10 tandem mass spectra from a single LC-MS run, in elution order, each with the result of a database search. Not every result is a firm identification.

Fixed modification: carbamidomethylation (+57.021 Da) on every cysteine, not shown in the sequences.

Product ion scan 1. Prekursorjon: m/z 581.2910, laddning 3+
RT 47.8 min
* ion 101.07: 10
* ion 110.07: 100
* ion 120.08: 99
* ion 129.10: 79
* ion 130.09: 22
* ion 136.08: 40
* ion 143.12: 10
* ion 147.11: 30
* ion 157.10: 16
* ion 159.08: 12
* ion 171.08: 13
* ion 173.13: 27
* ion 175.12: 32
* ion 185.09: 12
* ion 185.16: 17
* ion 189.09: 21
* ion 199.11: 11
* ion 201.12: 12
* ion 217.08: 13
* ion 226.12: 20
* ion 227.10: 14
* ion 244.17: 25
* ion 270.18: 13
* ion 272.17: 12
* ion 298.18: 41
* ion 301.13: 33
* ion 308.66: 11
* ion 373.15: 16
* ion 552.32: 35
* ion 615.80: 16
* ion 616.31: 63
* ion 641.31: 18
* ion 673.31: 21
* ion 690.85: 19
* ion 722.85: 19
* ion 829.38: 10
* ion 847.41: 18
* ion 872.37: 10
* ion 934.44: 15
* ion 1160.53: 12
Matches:
  [Formyl]-GVIVDKDFSHPQM[Oxidation]PK	80%
Measured neutral mass: 1740.851 Da
Peak labels: 147.11 (y1), 244.17 (y2), 616.31 (y5), 308.66 (y5++), 615.80 (y10++), 673.31 (y11++), 722.85 (y12++), 185.09 (b2), 298.18 (b3), 129.10 (y1-H2O), 130.09 (y1-NH3), 641.31 (y11-CH4SO++), 690.85 (y12-CH4SO++), 157.10 (a2), 270.18 (a3), 226.12 (internal PQ), 373.15 (internal PQM[Oxidation]), 101.07 (imm(Q)), 110.07 (imm(H)), 120.08 (imm(F))

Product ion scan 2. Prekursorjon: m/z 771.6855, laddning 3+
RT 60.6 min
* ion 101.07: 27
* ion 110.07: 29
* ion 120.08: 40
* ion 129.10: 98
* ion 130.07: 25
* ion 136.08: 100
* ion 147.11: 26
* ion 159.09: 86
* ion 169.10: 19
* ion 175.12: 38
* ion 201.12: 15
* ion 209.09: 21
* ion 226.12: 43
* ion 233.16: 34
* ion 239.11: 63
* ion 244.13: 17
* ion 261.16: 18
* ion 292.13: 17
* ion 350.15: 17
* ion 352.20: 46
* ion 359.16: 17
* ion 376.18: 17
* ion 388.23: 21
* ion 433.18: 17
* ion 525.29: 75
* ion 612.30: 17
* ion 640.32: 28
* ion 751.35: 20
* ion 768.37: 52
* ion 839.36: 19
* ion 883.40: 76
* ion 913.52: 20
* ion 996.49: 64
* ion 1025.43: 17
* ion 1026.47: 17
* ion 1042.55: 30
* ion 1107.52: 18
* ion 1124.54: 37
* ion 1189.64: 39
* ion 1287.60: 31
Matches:
  DKDGLM[Oxidation]YWYQLDQDHNVR picked at isotope +1	98%
Chemical formula: C101H146N28O33S
Calculated monoisotopic mass: 2311.0328 Da
Share of listed intensity explained: 64%
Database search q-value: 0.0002
Measured neutral mass: 2312.035 Da (M+1 peak)
Peak labels: 175.12 (y1), 388.23 (y3), 525.29 (y4), 640.32 (y5), 768.37 (y6), 883.40 (y7), 996.49 (y8), 1124.54 (y9), 1287.60 (y10), 244.13 (b2), 359.16 (b3), 839.36 (b7), 1025.43 (b8), 751.35 (y6-NH3), 376.18 (y6-NH3++), 1107.52 (y9-NH3), 226.12 (b2-H2O), 612.30 (b6-CH4SO), 292.13 (internal YQ), 350.15 (internal YW), 433.18 (internal DGLM[Oxidation]), 101.07 (imm(Q)), 110.07 (imm(H)), 136.08 (imm(Y)), 159.09 (imm(W))

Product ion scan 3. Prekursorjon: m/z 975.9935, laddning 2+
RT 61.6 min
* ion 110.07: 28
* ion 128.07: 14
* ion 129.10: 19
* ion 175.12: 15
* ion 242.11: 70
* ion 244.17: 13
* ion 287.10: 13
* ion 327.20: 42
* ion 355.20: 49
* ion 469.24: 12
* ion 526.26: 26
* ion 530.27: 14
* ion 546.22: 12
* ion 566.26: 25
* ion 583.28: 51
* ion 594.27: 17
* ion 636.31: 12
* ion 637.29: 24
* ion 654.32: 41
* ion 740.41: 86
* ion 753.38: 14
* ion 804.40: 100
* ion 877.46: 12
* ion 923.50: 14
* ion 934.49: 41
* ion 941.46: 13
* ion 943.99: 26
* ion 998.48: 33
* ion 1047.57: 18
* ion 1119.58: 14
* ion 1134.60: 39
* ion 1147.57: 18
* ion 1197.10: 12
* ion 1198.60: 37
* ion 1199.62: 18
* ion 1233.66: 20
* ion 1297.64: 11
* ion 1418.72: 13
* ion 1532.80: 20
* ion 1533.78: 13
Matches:
  [Formyl]-VNINGGAVSLGHPIGM[Oxidation]SGAR	90%
Chemical formula: C81H135N27O27S
Calculated monoisotopic mass: 1949.9741 Da
Share of listed intensity explained: 82%
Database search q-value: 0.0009
Measured neutral mass: 1949.972 Da
Peak labels: 175.12 (y1), 594.27 (y6), 804.40 (y8), 941.46 (y9), 998.48 (y10), 1198.60 (y12), 128.07 (b1), 242.11 (b2), 355.20 (b3), 469.24 (b4), 526.26 (b5), 583.28 (b6), 654.32 (b7), 753.38 (b8), 530.27 (y6-CH4SO), 740.41 (y8-CH4SO), 877.46 (y9-CH4SO), 934.49 (y10-CH4SO), 1047.57 (y11-CH4SO), 1134.60 (y12-CH4SO), 1532.80 (y17-CH4SO), 566.26 (b6-NH3), 636.31 (b7-H2O), 637.29 (b7-NH3), 327.20 (a3), 943.99 (precursor-CH4SO++), 110.07 (imm(H))

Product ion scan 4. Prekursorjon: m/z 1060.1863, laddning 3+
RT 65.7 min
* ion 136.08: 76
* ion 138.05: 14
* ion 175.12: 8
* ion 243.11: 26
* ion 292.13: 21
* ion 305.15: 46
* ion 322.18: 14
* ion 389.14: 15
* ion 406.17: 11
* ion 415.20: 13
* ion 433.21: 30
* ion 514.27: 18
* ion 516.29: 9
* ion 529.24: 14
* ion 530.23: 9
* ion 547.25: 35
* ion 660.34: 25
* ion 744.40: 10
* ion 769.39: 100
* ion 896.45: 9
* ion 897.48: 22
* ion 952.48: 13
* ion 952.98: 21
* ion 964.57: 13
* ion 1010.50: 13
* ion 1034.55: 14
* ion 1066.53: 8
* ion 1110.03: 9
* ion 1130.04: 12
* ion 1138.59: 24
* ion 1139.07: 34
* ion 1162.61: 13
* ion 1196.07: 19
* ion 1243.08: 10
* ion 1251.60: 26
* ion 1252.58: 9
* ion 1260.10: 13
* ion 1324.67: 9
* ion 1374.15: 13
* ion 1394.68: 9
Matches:
  [Formyl]-IYQNIQDGSLDLNAAESGVQHKPSAPQGGR	35%
Measured neutral mass: 3177.537 Da
Peak labels: 175.12 (y1), 514.27 (y5), 769.39 (y8), 897.48 (y9), 1034.55 (y10), 1162.61 (y11), 952.48 (y19++), 1066.53 (y21++), 1138.59 (y23++), 1196.07 (y24++), 1260.10 (y25++), 305.15 (b2), 433.21 (b3), 547.25 (b4), 660.34 (b5), 1251.60 (y25-NH3++), 415.20 (b3-H2O), 529.24 (b4-H2O), 530.23 (b4-NH3), 243.11 (internal QN), 292.13 (internal YQ), 406.17 (internal YQN), 136.08 (imm(Y)), 952.98 (y19++ 13C)

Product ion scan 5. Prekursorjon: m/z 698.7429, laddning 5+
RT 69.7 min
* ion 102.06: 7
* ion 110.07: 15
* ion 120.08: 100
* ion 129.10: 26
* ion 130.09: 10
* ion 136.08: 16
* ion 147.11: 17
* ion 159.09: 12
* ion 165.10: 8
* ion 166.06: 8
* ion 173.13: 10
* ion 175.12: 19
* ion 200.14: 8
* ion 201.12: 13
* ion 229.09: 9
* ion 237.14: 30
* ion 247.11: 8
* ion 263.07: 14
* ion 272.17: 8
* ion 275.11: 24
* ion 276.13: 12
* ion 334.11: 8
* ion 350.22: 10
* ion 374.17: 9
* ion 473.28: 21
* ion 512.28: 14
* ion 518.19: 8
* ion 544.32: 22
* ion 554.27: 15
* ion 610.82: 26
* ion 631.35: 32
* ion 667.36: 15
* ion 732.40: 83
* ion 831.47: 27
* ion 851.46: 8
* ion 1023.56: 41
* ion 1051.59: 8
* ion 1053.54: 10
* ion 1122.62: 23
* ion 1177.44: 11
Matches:
  VHLAEKGDGAELIWDKDDPSAM[Oxidation]DFVTSAANLR picked at isotope +2	85%
Chemical formula: C151H235N41O52S
Calculated monoisotopic mass: 3486.6725 Da
Share of listed intensity explained: 64%
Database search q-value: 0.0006
Measured neutral mass: 3488.678 Da (M+2 peak)
Peak labels: 175.12 (y1), 473.28 (y4), 544.32 (y5), 631.35 (y6), 732.40 (y7), 831.47 (y8), 237.14 (b2), 350.22 (b3), 554.27 (b11++), 610.82 (b12++), 667.36 (b13++), 173.13 (internal VT-CO), 201.12 (internal VT), 263.07 (internal M[Oxidation]D), 334.11 (internal AM[Oxidation]D), 518.19 (internal PSAM[Oxidation]D), 102.06 (imm(E)), 110.07 (imm(H)), 120.08 (imm(F)), 159.09 (imm(W))

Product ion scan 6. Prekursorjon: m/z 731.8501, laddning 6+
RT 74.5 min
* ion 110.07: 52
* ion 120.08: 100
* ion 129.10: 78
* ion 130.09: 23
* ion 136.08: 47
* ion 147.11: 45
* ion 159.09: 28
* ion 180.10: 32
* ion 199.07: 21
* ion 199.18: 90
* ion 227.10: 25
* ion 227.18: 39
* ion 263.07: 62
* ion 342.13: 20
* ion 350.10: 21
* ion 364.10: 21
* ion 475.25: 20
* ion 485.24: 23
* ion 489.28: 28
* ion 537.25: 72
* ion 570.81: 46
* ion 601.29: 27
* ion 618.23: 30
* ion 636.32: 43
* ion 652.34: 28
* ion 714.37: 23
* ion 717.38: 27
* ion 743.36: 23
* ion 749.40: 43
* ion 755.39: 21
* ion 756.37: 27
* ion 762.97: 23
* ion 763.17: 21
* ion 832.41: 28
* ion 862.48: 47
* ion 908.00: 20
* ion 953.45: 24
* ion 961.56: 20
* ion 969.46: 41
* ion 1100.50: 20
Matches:
  ILM[Oxidation]DSPEDADLFHSEEIKAPEKEEFLAWQHDLEVNDK picked at isotope +2	50%
  ILMDSPEDADLFHSEEIKAPEKEEFLAW[Oxidation]QHDLEVNDK picked at isotope +2	5%
Positional isomers that this scan does not fully resolve.
Measured neutral mass: 4385.057 Da (M+2 peak)
Peak labels (best match): 147.11 (y1), 717.38 (y6), 832.41 (y7), 969.46 (y8), 485.24 (y8++), 227.18 (b2), 129.10 (y1-H2O), 130.09 (y1-NH3), 199.18 (a2), 342.13 (internal PED), 350.10 (internal M[Oxidation]DS), 110.07 (imm(H)), 120.08 (imm(F)), 159.09 (imm(W))

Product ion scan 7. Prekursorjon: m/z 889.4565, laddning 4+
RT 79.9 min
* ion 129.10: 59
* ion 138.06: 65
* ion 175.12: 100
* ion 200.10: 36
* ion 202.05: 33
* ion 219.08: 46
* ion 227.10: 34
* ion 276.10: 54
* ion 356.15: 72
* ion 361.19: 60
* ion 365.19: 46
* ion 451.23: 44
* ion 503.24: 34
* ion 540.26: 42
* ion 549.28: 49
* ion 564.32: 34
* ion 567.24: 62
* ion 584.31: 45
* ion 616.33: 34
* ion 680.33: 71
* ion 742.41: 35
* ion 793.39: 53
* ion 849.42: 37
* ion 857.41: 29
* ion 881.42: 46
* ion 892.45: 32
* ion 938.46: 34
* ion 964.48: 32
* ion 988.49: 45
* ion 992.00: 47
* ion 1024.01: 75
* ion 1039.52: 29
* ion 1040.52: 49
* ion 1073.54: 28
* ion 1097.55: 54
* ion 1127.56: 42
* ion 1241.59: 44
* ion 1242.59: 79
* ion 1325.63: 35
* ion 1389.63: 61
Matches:
  QSKPVTTPEEIAQVATISAN[Ammonia-loss]GDKEIGNIISDAM[Oxidation]K	35%
Measured neutral mass: 3553.797 Da
Peak labels: 365.19 (y3), 567.24 (y5), 680.33 (y6), 964.48 (y9), 881.42 (y17++), 988.49 (y19++), 1024.01 (y20++), 1073.54 (y21++), 938.46 (y27+++), 742.41 (b7), 1097.55 (b10), 549.28 (b10++), 129.10 (y1-H2O), 503.24 (y5-CH4SO), 616.33 (y6-CH4SO), 793.39 (y15-H2O++), 849.42 (y17-CH4SO++), 992.00 (y20-CH4SO++), 540.26 (b10-H2O++), 356.15 (internal PEE)

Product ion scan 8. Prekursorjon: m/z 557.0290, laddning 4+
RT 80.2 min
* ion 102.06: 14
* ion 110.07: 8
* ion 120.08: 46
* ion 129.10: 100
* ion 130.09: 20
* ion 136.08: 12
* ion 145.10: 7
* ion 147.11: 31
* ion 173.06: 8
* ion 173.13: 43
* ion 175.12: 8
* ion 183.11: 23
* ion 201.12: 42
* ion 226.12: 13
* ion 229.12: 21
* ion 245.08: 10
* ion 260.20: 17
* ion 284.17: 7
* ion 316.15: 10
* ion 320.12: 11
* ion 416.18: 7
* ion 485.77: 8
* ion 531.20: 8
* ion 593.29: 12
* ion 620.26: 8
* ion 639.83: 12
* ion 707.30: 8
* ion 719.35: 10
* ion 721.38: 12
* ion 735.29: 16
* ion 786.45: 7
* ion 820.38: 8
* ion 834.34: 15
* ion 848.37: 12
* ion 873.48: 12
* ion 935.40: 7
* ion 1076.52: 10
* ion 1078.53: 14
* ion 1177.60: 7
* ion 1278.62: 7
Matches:
  IDGDKDGFVTVDELKDW[Dioxidation]IK	85%
Chemical formula: C99H153N23O35
Calculated monoisotopic mass: 2224.0899 Da
Share of listed intensity explained: 61%
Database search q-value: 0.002
Measured neutral mass: 2224.087 Da
Peak labels: 147.11 (y1), 260.20 (y2), 593.29 (y4), 721.38 (y5), 1078.53 (y8), 1177.60 (y9), 639.83 (y10++), 229.12 (b2), 848.37 (b8), 129.10 (y1-H2O), 130.09 (y1-NH3), 416.18 (b8-NH3++), 201.12 (a2), 820.38 (a8), 316.15 (internal TVD), 320.12 (internal DGF), 102.06 (imm(E)), 120.08 (imm(F))

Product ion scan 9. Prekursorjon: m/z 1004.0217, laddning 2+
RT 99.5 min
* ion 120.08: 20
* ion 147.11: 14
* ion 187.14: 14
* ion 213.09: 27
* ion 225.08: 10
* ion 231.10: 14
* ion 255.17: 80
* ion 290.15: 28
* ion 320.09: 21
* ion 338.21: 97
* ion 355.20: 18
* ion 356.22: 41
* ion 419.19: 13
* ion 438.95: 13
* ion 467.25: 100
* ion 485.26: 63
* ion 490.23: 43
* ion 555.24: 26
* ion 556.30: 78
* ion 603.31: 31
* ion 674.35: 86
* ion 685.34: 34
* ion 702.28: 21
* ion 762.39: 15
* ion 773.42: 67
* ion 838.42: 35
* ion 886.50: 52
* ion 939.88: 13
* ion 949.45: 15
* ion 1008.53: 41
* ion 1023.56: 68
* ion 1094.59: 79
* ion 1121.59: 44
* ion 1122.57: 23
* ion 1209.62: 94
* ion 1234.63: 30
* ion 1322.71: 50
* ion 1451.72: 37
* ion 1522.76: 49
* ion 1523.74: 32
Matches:
  [Formyl]-ILTEAEIDAHLVALAERD	90%
Chemical formula: C87H143N23O31
Calculated monoisotopic mass: 2006.0320 Da
Share of listed intensity explained: 72%
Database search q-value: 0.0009
Measured neutral mass: 2006.029 Da
Peak labels: 290.15 (y2), 419.19 (y3), 490.23 (y4), 603.31 (y5), 674.35 (y6), 773.42 (y7), 886.50 (y8), 1023.56 (y9), 1094.59 (y10), 1209.62 (y11), 1322.71 (y12), 255.17 (b2), 356.22 (b3), 485.26 (b4), 556.30 (b5), 685.34 (b6), 1234.63 (b11), 338.21 (b3-H2O), 467.25 (b4-H2O), 213.09 (internal TE-H2O), 231.10 (internal TE)

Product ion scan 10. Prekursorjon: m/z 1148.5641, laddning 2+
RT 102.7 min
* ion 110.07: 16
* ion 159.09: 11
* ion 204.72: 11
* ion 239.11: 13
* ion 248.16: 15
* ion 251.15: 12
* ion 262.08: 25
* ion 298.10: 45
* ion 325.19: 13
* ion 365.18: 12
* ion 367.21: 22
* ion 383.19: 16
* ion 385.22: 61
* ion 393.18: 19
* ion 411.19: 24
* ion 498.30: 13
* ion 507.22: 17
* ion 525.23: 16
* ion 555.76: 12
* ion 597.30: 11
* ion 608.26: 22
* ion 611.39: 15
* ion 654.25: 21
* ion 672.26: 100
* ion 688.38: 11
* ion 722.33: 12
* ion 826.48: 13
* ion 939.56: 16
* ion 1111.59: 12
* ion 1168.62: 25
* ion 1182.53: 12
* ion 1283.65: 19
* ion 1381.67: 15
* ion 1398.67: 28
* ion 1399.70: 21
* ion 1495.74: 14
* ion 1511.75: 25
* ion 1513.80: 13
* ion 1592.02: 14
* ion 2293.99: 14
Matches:
  [Formyl]-DGPLNM[Oxidation]ILDDGGDLTNLIHTK	90%
Chemical formula: C97H158N26O36S
Calculated monoisotopic mass: 2295.1053 Da
Share of listed intensity explained: 79%
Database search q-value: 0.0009
Measured neutral mass: 2295.114 Da
Peak labels: 248.16 (y2), 385.22 (y3), 498.30 (y4), 611.39 (y5), 826.48 (y7), 939.56 (y8), 1111.59 (y10), 1168.62 (y11), 1283.65 (y12), 1398.67 (y13), 1511.75 (y14), 298.10 (b3), 411.19 (b4), 525.23 (b5), 672.26 (b6), 367.21 (y3-H2O), 1381.67 (y13-NH3), 393.18 (b4-H2O), 507.22 (b5-H2O), 608.26 (b6-CH4SO), 654.25 (b6-H2O), 383.19 (a4), 239.11 (internal HT), 251.15 (internal IH), 262.08 (internal NM[Oxidation]), 325.19 (internal PLN), 110.07 (imm(H))

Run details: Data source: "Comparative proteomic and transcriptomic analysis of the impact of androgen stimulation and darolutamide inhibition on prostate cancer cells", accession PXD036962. The sample was taken from Homo sapiens. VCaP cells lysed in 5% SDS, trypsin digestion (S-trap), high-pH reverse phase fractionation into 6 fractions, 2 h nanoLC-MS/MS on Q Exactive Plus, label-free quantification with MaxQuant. Conditions of this sample: strain: VCaP; material: prostate cancer cell line. Enzymatic digestion was performed using trypsin. Tandem mass spectra were obtained on Q Exactive Plus by means of HCD fragmentation.